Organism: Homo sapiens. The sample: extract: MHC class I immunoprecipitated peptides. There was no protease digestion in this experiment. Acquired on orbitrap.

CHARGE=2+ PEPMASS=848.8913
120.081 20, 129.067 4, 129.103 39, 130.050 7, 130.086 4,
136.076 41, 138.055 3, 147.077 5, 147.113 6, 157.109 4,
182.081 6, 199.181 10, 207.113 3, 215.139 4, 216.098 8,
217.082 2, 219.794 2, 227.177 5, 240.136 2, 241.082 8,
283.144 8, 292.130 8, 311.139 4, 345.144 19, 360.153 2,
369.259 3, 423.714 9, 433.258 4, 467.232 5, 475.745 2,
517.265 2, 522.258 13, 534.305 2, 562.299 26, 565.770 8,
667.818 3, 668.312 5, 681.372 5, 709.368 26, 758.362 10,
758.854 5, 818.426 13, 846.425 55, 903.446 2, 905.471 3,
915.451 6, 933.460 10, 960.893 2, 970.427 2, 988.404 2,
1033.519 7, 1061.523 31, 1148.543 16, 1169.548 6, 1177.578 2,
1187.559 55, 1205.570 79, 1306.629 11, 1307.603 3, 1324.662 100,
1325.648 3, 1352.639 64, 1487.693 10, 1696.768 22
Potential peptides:
  RYIEFHSQSGFYY 0.99
PTMs: none
Calculated monoisotopic mass: 1695.7682 Da
Intensity explained: 69%
Protein match: Nucleolar protein 10 (NOL10, Q9BSC4)
Taxon: Homo sapiens
Precursor neutral mass: 1695.768 Da
Identified fragments: 120.081 = immonium F, 136.076 = immonium Y, 182.081 = y_1, 216.098 = internal-SQ, 283.144 = internal-FY-CO, 292.130 = internal-SGF, 311.139 = internal-FY, 345.144 = y_2, 360.153 = internal-SQSG, 423.714 = b_6^2, 433.258 = b_3, 467.232 = b_7^2, 522.258 = b_8-H2O^2, 534.305 = a_4, 562.299 = b_4, 565.770 = b_9-H2O^2, 667.818 = b_11-H2O^2, 668.312 = b_11-NH3^2, 681.372 = a_5, 709.368 = b_5, 758.362 = b_12^2, 818.426 = a_6, 846.425 = b_6, 915.451 = b_7-H2O, 933.460 = b_7, 988.404 = y_8, 1033.519 = a_8, 1061.523 = b_8, 1148.543 = b_9, 1177.578 = a_10, 1187.559 = b_10-H2O, 1205.570 = b_10, 1352.639 = b_11, 1696.768 = precursor